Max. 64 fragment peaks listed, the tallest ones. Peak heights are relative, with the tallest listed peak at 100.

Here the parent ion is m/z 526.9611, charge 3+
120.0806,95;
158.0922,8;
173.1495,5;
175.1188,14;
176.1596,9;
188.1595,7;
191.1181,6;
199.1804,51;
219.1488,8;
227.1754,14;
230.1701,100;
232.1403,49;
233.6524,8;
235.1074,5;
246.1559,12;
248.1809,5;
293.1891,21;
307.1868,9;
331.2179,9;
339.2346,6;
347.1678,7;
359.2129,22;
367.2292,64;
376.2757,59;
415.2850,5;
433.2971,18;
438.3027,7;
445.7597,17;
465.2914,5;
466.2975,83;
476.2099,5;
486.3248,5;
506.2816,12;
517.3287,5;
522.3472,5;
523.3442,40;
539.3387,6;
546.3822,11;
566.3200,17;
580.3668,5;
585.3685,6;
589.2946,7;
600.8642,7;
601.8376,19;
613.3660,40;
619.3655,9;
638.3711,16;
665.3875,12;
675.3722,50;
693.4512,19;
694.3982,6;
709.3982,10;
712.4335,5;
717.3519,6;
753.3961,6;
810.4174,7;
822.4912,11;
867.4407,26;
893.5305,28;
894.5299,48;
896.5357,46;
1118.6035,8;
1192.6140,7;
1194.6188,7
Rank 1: (tmt)-HVFVGGDDFK(tmt) (confidence 99%)
Chemical formula: C68[13C]8H113N15[15N]2O19
Monoisotopic mass: 1577.8608 Da
Error: +0.4 ppm
Intensity explained: 46%
Bond coverage: 9 of 9
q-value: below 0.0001
From protein: Inositol-3-phosphate synthase 1 (Isyna1, Q6AYK3)
Location: 296-305
Observed mass: 1577.861 Da
Order taken from the database: none
Peaks accounted for:
120.0806,95 <Imm-F>;
158.0922,8 <unknown>;
173.1495,5 <unknown>;
175.1188,14 <unknown>;
176.1596,9 <unknown>;
188.1595,7 <unknown>;
191.1181,6 <unknown>;
199.1804,51 <unknown>;
219.1488,8 <unknown>;
227.1754,14 <unknown>;
230.1701,100 <whole tag>;
232.1403,49 <unknown>;
233.6524,8 <b2 2+>;
235.1074,5 <unknown>;
246.1559,12 <unknown>;
248.1809,5 <unknown>;
293.1891,21 <unknown>;
307.1868,9 <b3 2+>;
331.2179,9 <unknown>;
339.2346,6 <a1>;
347.1678,7 <unknown>;
359.2129,22 <unknown>;
367.2292,64 <b1>;
376.2757,59 <y1>;
415.2850,5 <unknown>;
433.2971,18 <unknown>;
438.3027,7 <a2>;
445.7597,17 <unknown>;
465.2914,5 <unknown>;
466.2975,83 <b2>;
476.2099,5 <unknown>;
486.3248,5 <unknown>;
506.2816,12 <unknown>;
517.3287,5 <unknown>;
522.3472,5 <unknown>;
523.3442,40 <y2>;
539.3387,6 <unknown>;
546.3822,11 <unknown>;
566.3200,17 <unknown>;
580.3668,5 <unknown>;
585.3685,6 <a3>;
589.2946,7 <unknown>;
600.8642,7 <unknown>;
601.8376,19 <unknown>;
613.3660,40 <b3>;
619.3655,9 <unknown>;
638.3711,16 <y3>;
665.3875,12 <unknown>;
675.3722,50 <unknown>;
693.4512,19 <unknown>;
694.3982,6 <unknown>;
709.3982,10 <unknown>;
712.4335,5 <b4>;
717.3519,6 <unknown>;
753.3961,6 <y4>;
810.4174,7 <y5>;
822.4912,11 <unknown>;
867.4407,26 <y6>;
893.5305,28 <unknown>;
894.5299,48 <unknown>;
896.5357,46 <unknown>;
1118.6035,8 <unknown>;
1192.6140,7 <unknown>;
1194.6188,7 <unknown>

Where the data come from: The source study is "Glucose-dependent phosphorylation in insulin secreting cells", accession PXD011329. Source species: Rattus norvegicus. The sample: strain: INS-1E; material: cell lysate; medium: Krebs-Ringer bicarbonate HEPES buffer; multiplexed conditions: high glucose 16.7 mM and low glucose 2.5 mM at 5, 30 and 60 min. The digest was prepared with trypsin. Which instrument? LTQ Orbitrap Elite.